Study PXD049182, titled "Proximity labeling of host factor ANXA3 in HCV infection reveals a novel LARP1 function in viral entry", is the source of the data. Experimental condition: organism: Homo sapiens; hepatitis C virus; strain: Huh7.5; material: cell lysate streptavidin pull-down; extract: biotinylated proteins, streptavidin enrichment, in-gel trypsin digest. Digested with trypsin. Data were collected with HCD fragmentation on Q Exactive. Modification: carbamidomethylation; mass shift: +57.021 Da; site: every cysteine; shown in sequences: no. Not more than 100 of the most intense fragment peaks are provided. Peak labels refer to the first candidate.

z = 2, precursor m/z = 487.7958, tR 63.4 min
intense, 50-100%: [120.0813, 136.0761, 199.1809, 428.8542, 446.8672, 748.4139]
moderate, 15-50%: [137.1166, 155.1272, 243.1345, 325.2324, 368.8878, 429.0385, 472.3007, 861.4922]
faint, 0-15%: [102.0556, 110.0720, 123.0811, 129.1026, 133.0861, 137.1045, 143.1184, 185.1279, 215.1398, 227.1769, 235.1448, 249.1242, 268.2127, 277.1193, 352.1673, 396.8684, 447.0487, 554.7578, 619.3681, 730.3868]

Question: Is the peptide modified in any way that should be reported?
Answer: Yes: a heavy SILAC label on K8.

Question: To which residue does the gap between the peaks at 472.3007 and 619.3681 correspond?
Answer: Observed 147.0674, residue mass 147.0684, matched to phenylalanine (F).

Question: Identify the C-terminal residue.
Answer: Lysine (K).

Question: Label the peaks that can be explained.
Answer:
a2+: 199.1809
F immonium: 120.0813
y6+: 748.4139
y7+: 861.4922
y1+: 155.1272
y1-H2O+: 137.1166
y3+: 325.2324
int. LE: 243.1345
y4+: 472.3007
y5+: 619.3681
int. LE-CO: 215.1398
b2+: 227.1769
int. FFG: 352.1673
E immonium: 102.0556
y2+: 268.2127
int. EF: 277.1193
int. EF-CO: 249.1242

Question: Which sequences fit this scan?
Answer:
  ILEFFGLK(+8): confident, 99%

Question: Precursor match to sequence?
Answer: Referenced to the computed m/z of 487.7937, the error is +4.3 ppm.

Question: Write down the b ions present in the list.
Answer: b2.

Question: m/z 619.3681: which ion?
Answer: The identity of the m/z 619.3681 peak is y5+: the last 5 residues (FFGLK), charge 1+.

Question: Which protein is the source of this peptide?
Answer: Protein disulfide-isomerase (P4HB, P07237, Homo sapiens), residues 301 to 308.